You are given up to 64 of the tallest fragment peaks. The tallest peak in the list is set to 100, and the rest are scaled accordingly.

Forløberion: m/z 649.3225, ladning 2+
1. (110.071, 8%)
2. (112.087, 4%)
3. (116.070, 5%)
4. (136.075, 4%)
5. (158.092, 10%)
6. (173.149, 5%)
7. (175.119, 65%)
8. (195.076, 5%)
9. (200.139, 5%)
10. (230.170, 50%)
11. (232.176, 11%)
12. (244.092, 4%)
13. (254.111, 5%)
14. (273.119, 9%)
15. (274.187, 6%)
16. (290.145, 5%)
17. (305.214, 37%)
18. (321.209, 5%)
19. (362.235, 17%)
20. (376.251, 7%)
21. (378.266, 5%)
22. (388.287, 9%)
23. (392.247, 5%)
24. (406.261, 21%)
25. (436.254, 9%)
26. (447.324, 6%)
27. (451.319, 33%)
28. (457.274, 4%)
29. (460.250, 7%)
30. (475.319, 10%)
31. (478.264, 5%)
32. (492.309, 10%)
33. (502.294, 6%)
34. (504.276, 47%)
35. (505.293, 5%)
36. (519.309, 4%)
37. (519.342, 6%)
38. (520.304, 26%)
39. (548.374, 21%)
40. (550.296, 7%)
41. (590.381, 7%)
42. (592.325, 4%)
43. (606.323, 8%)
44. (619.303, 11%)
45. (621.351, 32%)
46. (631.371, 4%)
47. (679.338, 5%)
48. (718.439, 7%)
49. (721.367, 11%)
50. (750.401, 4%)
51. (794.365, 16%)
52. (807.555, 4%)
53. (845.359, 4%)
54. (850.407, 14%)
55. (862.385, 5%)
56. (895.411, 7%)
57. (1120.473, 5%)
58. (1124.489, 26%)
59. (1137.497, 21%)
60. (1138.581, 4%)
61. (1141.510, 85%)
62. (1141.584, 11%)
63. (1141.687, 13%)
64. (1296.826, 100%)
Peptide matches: {"(+304.21)-MNEDTLDR": "99%"}
Modifications: a TMTpro tag on the N-terminus | Matched intensity: 26% | Bonds covered: 7 of 7 | Stretches of unproven order: none
Peak labels:
mz,ion
112.09,imm. R-NH3
158.09,y1-NH3
175.12,y1
273.12,y2-NH3
290.15,y2
305.21,tag ion
436.25,b1
504.28,y4
550.30,b2
619.30,y5
679.34,b3
794.37,b4
845.36,y7-NH3
862.39,y7
895.41,b5

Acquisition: Sampled organism(s): Mus musculus. Conditions of this sample: material: chondrocytes; extract: total protein (unenriched); fraction: 11. The protein sample was treated with trypsin for digestion. The mass spectrometer used for acquisition was Orbitrap Fusion Lumos.